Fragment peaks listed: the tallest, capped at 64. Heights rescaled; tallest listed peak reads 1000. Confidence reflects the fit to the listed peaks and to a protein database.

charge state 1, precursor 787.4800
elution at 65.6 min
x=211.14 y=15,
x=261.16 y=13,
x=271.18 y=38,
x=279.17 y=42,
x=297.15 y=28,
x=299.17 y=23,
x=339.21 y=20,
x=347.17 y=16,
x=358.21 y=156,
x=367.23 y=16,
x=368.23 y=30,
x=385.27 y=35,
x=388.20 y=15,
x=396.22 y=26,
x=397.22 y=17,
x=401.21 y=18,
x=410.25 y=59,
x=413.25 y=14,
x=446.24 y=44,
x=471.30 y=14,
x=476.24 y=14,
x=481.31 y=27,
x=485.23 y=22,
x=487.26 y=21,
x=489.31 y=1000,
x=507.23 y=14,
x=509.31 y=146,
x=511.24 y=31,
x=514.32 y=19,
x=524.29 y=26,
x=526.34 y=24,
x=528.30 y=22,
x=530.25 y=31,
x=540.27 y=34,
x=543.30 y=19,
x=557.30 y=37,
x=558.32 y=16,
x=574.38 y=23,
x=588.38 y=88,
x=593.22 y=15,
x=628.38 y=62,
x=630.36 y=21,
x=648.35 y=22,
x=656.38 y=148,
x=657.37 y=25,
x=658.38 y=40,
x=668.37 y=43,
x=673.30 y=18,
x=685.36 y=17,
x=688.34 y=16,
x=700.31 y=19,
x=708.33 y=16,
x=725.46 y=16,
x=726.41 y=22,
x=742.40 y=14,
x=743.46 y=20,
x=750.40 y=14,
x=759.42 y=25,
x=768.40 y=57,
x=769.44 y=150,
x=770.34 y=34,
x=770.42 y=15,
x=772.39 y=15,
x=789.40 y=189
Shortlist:
- AGAVPIFI - very high
Calculated monoisotopic mass: 786.4640 Da
Intensity explained: 56%
Order not shown by the fragments: A1-A3
What each peak is:
- y4, 489.31
- internal PIF, 358.21
- b7, 656.38
- b6, 509.31
- y5, 588.38
- a7, 628.38
- y2, 279.17
- a4, 271.18
- a5, 368.23
- a6, 481.31
- b5, 396.22
- b7 isotope, 657.37
- b4, 299.17
- internal PI, 211.14
- y4-H2O, 471.30
- y2-H2O, 261.16

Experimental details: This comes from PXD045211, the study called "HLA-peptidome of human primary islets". Material from Homo sapiens was analysed. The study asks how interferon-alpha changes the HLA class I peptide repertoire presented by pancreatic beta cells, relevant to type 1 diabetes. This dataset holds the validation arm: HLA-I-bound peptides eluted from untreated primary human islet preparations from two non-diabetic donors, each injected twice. Sample conditions: material: pancreatic islets; clinical group: non-diabetic donor; treatment: none (untreated); extract: HLA class I-bound peptides (W6/32 immunoprecipitation). Was there a digestion step? No, the peptides were measured without protease treatment. Measurements were performed with timsTOF SCP as the instrument.